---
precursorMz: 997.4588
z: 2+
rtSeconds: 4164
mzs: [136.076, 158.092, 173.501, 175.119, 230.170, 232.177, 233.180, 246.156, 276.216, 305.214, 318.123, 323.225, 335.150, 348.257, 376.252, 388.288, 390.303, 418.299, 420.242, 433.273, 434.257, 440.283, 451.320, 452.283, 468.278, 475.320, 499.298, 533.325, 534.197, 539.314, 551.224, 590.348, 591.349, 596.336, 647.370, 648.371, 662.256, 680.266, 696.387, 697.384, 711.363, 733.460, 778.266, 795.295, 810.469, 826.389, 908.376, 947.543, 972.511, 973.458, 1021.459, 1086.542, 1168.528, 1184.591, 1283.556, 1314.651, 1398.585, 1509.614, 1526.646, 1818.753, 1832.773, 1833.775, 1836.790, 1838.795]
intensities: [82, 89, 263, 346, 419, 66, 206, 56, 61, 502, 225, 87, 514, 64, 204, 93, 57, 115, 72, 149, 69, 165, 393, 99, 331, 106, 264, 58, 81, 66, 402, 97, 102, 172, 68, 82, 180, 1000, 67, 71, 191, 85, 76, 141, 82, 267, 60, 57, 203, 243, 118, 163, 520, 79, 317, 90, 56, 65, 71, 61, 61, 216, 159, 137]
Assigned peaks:
  680.266 y5
  1168.528 y9
  335.150 y2
  305.214 whole tag
  551.224 y4
  175.119 y1
  468.278 b1
  1283.556 y10
  826.389 b4
  973.458 b5
  318.123 y2-NH3
  711.363 b3
  662.256 y5-H2O
  596.336 b2
  440.283 a1
  1086.542 b6
  795.295 y6
  1021.459 y8
  1314.651 b8
  158.092 y1-NH3
  136.076 Y immonium
  534.197 y4-NH3
  778.266 y6-NH3
  1526.646 y12
  1509.614 y12-NH3
  908.376 y7
  1398.585 y11
Peptide: [+304.2071]-YQDDFLLDESEC[+57.0215]R
Certainty: very high, 99%
Modified residues: a TMTpro tag on the N-terminus and carbamidomethylation on C12
Chemical formula: C79[13C]7H129N19[15N]2O31S
Calculated monoisotopic mass: 1992.9060 Da
Explained intensity: 58%
Bonds covered: 11 of 12
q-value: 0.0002
From protein: Serine/threonine-protein kinase DCLK1 (Dclk1, A0A8I5ZWQ8)
Residues: 265-277
Taxon: Rattus norvegicus
Order not shown by the fragments: S10-E11

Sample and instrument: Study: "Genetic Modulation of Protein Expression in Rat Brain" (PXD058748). The sample material stems from Rattus norvegicus. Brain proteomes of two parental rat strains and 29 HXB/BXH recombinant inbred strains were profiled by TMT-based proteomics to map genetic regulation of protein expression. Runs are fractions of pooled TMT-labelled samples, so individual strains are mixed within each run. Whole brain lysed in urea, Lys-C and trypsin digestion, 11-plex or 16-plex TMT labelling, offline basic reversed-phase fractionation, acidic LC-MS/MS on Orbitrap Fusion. Cleaved with trypsin. MS2 spectra: HCD, acquired on Orbitrap Fusion.